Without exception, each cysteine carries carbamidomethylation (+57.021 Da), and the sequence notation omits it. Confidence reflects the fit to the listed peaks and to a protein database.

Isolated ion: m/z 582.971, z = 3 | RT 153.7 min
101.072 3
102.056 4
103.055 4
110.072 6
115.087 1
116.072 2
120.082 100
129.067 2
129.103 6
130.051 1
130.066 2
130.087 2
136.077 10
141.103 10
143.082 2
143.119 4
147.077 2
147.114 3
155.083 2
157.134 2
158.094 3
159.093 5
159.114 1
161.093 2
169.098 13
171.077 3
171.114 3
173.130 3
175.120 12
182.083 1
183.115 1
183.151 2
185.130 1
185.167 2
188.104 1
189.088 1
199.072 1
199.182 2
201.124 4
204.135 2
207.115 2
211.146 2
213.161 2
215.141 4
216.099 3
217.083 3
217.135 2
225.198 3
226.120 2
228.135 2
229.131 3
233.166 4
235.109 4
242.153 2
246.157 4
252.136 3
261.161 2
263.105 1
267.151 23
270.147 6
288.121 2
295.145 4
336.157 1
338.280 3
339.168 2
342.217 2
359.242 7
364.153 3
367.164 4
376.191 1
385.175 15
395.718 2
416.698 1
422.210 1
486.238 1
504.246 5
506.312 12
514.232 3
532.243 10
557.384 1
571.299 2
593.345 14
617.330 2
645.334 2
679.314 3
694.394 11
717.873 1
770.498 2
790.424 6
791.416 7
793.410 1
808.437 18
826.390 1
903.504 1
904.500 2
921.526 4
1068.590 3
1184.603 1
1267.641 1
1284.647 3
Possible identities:
* FFPATDFINTSFLAR, confident, 99%
Modified residues: none
Formula: C84H119N19O22
Bonds covered: 10 of 14
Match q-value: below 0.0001
Organism: Candida albicans
Fragment ions:
mz,ion
120.082,imm(F)
267.151,a2
808.437,y7
385.175,internal-PATD
593.345,y5
169.098,internal-PA
506.312,y4
175.120,y1
694.394,y6
141.103,internal-PA-28
532.243,internal-PATDF
791.416,y7-17
359.242,y3
270.147,internal-PAT
790.424,y7-18
246.157,y2
235.109,internal-SF
295.145,b2
233.166,internal-FI-28
921.526,y8
364.153,internal-TDF
1068.590,y9
158.094,y1-17
679.314,b6
216.099,internal-NT
229.131,y2-17
171.077,internal-TS-18
252.136,internal-PAT-18
217.083,internal-TD
228.135,internal-IN
288.121,internal-ATD
904.500,y8-17
207.115,internal-SF-28
261.161,internal-FI
161.093,internal-TS-28
395.718,y7-18^2
157.134,internal-LA-28
342.217,y3-17
189.088,internal-TS
1267.641,y11-17
826.390,b7
185.130,internal-LA
263.105,internal-DF
903.504,y8-18
717.873,y13-18^2
188.104,internal-NT-28
376.191,internal-DFI
336.157,internal-TSF
199.072,internal-TD-18

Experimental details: Sample from Candida albicans. Conditions of this sample: material: isolated mitochondria; extract: FASP trypsin digest. Proteolytic enzyme: trypsin. Acquisition: HCD on LTQ Orbitrap Elite.